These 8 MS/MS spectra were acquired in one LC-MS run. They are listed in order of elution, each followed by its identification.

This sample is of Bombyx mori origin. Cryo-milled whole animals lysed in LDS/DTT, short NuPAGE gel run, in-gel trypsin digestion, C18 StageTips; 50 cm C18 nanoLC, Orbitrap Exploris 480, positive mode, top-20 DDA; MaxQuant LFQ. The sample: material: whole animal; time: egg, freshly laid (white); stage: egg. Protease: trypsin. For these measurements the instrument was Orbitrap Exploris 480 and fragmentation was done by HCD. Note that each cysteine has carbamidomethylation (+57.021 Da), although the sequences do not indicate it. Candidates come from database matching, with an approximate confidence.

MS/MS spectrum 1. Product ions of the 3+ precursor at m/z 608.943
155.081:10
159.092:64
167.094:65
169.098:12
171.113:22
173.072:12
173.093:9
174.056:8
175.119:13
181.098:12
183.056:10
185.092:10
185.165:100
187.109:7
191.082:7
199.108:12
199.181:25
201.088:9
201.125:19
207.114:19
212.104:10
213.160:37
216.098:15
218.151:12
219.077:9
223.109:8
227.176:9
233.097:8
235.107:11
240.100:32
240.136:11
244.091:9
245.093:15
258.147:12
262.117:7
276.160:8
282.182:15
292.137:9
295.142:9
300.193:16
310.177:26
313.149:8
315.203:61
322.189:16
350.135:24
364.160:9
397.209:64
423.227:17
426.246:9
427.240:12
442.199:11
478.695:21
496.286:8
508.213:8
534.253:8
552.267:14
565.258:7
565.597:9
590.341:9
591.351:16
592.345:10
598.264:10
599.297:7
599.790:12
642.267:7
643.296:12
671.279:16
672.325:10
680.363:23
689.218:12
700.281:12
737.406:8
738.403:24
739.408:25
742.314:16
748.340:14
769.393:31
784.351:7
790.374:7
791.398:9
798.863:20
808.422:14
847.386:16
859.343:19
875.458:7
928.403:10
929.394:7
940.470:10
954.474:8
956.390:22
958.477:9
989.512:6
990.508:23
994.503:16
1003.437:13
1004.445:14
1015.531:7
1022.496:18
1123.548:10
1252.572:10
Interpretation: MPTNEEEWQKEFEK
Confidence: very high
Alternative assignments: none close
Assigned peaks:
- y2 +EK, 276.160
- y3 +F, 423.227
- y4 +E, 552.267
- y5 +K, 680.363
- y6 +Q, 808.422
- y7 +W, 994.503
- y8 +E, 1123.548
- y9 +E, 1252.572
- y11^2 +NE, 748.340
- y12^2 +T, 798.863
- y13^2 +P, 847.386
- y2-H2O, 258.147
- y4-H2O, 534.253
- y6-NH3, 791.398
- Imm-W, 159.092

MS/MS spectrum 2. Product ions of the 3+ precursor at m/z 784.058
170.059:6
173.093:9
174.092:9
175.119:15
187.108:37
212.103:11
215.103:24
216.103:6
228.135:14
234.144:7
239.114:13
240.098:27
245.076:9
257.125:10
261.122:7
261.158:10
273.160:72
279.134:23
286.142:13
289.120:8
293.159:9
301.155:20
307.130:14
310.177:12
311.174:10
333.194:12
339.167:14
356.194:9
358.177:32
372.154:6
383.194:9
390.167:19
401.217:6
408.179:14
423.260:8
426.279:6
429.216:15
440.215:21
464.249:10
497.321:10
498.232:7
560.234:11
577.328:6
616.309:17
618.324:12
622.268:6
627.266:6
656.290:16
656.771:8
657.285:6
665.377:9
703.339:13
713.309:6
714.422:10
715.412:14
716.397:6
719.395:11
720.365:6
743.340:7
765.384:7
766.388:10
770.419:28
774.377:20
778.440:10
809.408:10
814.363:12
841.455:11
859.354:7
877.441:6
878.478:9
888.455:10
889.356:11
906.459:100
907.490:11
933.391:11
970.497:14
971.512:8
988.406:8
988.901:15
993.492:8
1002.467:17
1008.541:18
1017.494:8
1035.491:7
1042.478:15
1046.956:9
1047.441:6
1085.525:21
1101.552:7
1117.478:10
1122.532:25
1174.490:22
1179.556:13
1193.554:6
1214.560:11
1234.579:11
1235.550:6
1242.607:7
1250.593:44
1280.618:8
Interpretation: RVGLATGDAEDEQTEINQLYK
Confidence: high
Alternative assignments: none close
Assigned peaks:
- y2 +YK, 310.177
- y3 +L, 423.260
- y6 +INQ, 778.440
- y7 +E, 907.490
- y8 +T, 1008.541
- b4, 426.279
- b5 +A, 497.321
- b8 +TGD, 770.419
- b9 +A, 841.455
- b10 +E, 970.497
- b11 +D, 1085.525
- b12 +E, 1214.560

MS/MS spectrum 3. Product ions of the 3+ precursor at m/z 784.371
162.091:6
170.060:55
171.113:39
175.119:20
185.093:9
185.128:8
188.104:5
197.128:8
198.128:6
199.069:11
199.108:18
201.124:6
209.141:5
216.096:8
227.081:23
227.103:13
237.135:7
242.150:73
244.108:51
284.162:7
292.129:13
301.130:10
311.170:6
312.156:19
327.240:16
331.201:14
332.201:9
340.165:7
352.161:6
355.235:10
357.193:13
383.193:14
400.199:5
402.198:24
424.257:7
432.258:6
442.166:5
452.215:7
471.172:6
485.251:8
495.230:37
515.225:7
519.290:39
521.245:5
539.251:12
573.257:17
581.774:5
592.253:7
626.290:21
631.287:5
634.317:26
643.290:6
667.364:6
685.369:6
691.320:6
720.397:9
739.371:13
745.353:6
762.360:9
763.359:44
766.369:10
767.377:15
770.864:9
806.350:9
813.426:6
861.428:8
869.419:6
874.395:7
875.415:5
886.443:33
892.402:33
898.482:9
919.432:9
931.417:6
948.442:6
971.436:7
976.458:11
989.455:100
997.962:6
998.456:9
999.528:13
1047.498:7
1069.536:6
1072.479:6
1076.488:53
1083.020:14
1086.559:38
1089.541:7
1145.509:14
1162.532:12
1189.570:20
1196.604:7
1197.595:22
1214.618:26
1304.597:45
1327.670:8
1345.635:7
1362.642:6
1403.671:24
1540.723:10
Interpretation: WGLYQYHVDISPEEDSTGVR
Confidence: very high
Alternative assignments: none close
Assigned peaks:
- y1 +R, 175.119
- y4 +TGV, 432.258
- y5 +S, 519.290
- y6 +D, 634.317
- y7 +E, 763.359
- y8 +E, 892.402
- y9 +P, 989.455
- y9^2, 495.230
- y10 +S, 1076.488
- y11 +I, 1189.570
- y12 +D, 1304.597
- y13 +V, 1403.671
- y14 +H, 1540.723
- y14^2, 770.864
- y17^2 +YQY, 997.962
- y19^2 +GL, 1083.020
- b2 +WG, 244.108
- b3 +L, 357.193
- b7, 948.442
- b8 +V, 1047.498
- b9 +D, 1162.532
- b9^2, 581.774
- b11 +IS, 1362.642
- y7-H2O, 745.353
- y8-H2O, 874.395
- y9-H2O, 971.436
- y14-NH3^2, 762.360
- b5-NH3, 631.287
- b7-NH3, 931.417
- b9-NH3, 1145.509
- b9-NH3^2, 573.257
- b11-NH3, 1345.635
- internal GL, 171.113
- internal SP, 185.093
- internal PE-CO, 199.108
- internal IS, 201.124
- internal HV-CO, 209.141
- internal PE, 227.103
- internal HV, 237.135
- internal YQ, 292.129
- internal YH, 301.130
- internal HVD, 352.161
- internal YHV, 400.199
- internal PEED, 471.172
- internal YHVD, 515.225
- internal YQYH, 592.253
- y17^2 isotope, 998.456

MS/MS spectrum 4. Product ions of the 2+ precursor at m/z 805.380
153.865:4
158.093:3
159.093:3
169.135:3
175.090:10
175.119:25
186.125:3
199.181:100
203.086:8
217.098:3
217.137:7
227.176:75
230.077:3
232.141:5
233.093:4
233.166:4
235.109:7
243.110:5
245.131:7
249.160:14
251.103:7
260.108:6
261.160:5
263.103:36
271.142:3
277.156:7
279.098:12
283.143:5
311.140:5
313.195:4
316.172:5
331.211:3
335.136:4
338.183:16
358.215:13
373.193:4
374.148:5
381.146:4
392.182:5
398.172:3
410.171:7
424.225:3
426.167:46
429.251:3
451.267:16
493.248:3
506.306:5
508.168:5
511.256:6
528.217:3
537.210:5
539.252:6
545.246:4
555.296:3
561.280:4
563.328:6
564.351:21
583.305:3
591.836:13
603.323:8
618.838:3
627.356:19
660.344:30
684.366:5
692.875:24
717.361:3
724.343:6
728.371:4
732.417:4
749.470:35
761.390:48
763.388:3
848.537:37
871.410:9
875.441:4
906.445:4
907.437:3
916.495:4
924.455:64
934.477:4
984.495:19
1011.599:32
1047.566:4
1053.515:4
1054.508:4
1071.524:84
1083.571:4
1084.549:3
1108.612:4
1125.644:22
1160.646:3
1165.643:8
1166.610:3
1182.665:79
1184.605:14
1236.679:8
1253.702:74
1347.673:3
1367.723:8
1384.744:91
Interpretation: FDYIFYTGGTNVGR
Confidence: high
Alternative assignments: none close
Assigned peaks:
- y1 +R, 175.119
- y2 +G, 232.141
- y3 +V, 331.211
- y6 +GTN, 603.323
- y7 +G, 660.344
- y8 +T, 761.390
- y9 +Y, 924.455
- y10 +F, 1071.524
- y11 +I, 1184.605
- y12 +Y, 1347.673
- b2 +FD, 263.103
- b3 +Y, 426.167
- b4 +I, 539.252
- y1-NH3, 158.093
- y9-H2O, 906.445
- y9-NH3, 907.437
- y10-H2O, 1053.515
- a2, 235.109
- a3, 398.172
- a4, 511.256
- internal NVG, 271.142
- internal DYI, 392.182
- internal YIF, 424.225

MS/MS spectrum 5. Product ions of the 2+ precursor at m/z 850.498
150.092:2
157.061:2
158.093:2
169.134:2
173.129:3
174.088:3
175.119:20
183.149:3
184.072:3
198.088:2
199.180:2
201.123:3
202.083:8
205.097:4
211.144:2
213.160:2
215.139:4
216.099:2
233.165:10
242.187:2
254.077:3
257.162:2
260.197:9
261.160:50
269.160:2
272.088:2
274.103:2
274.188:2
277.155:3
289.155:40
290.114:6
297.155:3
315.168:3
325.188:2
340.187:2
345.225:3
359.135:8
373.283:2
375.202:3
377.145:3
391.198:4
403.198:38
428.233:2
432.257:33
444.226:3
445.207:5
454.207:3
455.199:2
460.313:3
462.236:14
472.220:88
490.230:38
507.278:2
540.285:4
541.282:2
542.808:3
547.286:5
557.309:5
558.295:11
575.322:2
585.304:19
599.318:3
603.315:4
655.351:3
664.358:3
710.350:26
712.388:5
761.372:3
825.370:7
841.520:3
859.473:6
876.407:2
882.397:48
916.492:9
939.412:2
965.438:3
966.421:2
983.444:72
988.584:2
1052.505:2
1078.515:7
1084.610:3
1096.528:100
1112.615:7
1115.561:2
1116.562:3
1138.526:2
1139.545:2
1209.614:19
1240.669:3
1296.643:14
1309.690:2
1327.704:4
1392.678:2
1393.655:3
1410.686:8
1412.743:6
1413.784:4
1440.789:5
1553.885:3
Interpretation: IAREEIFGPVQSILK
Confidence: high
Alternative assignments: none close
Assigned peaks:
- y2 +LK, 260.197
- y3 +I, 373.283
- y4 +S, 460.313
- y8, 841.520
- y9 +F, 988.584
- b5, 599.318
- b7 +IF, 859.473
- b8 +G, 916.492
- b9^2 +P, 507.278
- b10 +V, 1112.615
- b11 +Q, 1240.669
- b12 +S, 1327.704
- b12^2, 664.358
- b13 +I, 1440.789
- b14 +L, 1553.885
- y2-H2O, 242.187
- b12-H2O, 1309.690
- b12-H2O^2, 655.351

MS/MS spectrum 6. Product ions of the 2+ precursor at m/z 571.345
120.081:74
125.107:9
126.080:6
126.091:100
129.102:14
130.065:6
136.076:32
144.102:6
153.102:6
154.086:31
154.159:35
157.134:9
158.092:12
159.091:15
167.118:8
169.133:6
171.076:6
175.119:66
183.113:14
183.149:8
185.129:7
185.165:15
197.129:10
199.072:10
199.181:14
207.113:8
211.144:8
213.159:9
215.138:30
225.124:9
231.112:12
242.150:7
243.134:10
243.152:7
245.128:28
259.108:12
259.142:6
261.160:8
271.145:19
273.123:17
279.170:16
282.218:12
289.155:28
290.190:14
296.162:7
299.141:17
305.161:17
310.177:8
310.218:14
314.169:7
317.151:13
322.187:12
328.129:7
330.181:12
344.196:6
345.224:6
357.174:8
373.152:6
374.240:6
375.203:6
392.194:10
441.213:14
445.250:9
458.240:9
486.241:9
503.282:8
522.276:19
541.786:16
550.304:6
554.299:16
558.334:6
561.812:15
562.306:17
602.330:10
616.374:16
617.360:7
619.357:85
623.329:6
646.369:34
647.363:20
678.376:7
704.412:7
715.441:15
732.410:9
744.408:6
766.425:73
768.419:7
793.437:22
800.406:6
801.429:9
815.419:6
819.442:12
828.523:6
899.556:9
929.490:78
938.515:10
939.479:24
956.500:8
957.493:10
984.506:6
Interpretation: ELALVIENLK
Confidence: high
Alternative assignments: none close
Assigned peaks:
- y3 +NLK, 374.240
- y4 +E, 503.282
- y5 +I, 616.374
- y6 +V, 715.441
- y7 +L, 828.523
- y8 +A, 899.556
- b2 +EL, 243.134
- b3 +A, 314.169
- y1-H2O, 129.102
- b2-H2O, 225.124
- b3-H2O, 296.162
- a2, 215.138

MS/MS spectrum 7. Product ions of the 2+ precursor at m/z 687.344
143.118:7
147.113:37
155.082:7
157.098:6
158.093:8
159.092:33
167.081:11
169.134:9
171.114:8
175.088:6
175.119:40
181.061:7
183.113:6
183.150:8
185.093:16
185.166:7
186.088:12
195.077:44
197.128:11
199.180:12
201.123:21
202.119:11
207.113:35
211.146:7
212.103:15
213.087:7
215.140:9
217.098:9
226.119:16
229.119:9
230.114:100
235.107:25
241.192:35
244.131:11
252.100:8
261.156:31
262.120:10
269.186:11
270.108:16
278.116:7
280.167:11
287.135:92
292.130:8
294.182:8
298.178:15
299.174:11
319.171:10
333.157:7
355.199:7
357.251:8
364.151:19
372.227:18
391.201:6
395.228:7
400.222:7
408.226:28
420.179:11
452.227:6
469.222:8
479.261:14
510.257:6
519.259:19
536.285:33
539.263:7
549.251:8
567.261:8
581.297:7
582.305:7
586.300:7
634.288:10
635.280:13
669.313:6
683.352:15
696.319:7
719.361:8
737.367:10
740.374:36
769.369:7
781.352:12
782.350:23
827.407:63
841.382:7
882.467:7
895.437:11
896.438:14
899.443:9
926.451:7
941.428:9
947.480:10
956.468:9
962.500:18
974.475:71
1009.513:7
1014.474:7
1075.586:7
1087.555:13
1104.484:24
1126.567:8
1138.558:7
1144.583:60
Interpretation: TQGLFSGFGAFNK
Confidence: very high
Alternative assignments: none close
Assigned peaks:
- y1 +K, 147.113
- y2 +N, 261.156
- y3 +F, 408.226
- y4 +A, 479.261
- y5 +G, 536.285
- y6 +F, 683.352
- y7 +G, 740.374
- y8 +S, 827.407
- y9 +F, 974.475
- y10 +L, 1087.555
- y11 +G, 1144.583
- b2 +TQ, 230.114
- b3 +G, 287.135
- b4 +L, 400.222
- b9, 895.437
- y2-NH3, 244.131
- y3-NH3, 391.201
- y5-NH3, 519.259
- y9-H2O, 956.468
- y11-H2O, 1126.567
- b2-H2O, 212.103
- b2-NH3, 213.087
- b3-NH3, 270.108
- a2, 202.119
- a4, 372.227
- internal GL-CO, 143.118
- internal QG-CO, 158.093
- internal GL, 171.114
- internal QG, 186.088
- internal FS-CO, 207.113
- internal FS-H2O, 217.098
- internal FS, 235.107
- internal FN, 262.120
- internal FSG, 292.130
- internal QGL, 299.174
- internal AFN, 333.157

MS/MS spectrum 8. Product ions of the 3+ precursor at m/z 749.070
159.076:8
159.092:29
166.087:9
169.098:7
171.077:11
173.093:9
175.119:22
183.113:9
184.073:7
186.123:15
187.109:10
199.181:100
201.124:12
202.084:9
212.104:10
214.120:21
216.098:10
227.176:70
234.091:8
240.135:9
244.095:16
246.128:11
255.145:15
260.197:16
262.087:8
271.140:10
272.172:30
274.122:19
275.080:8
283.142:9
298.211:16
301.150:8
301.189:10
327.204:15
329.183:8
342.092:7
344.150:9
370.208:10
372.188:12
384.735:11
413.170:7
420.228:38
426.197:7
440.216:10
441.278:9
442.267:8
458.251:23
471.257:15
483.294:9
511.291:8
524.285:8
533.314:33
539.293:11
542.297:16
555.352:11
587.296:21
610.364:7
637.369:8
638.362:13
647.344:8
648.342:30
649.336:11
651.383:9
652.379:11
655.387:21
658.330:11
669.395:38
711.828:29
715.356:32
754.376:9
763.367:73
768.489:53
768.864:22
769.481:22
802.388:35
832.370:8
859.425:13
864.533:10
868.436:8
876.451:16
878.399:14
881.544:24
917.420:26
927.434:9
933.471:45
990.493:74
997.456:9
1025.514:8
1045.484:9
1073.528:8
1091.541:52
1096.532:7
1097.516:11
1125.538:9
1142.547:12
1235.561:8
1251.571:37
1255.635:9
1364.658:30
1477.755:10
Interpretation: ILATGVNVILCTGGIDDLCLK
Confidence: very high
Alternative assignments: none close
Assigned peaks:
- y2 +LK, 260.197
- y3 +C, 420.228
- y4 +L, 533.314
- y5 +D, 648.342
- y6 +D, 763.367
- y7 +I, 876.451
- y8 +G, 933.471
- y9 +G, 990.493
- y10 +T, 1091.541
- y11 +C, 1251.571
- y12 +L, 1364.658
- b2 +IL, 227.176
- b3 +A, 298.211
- b6 +TGV, 555.352
- b7 +N, 669.395
- b9 +VI, 881.544
- y7-NH3, 859.425
- y10-H2O, 1073.528
- b7-H2O, 651.383
- a2, 199.181
- internal TG, 159.076
- internal AT, 173.093
- internal VN-CO, 186.123
- internal VN, 214.120
- internal TGG, 216.098
- internal CT-CO, 234.091
- internal LC-CO, 246.128
- internal CT, 262.087
- internal GVN, 271.140
- internal LC, 274.122
- internal NVI, 327.204
- internal ATGV, 329.183
- internal GVNV, 370.208
- internal TGVN, 372.188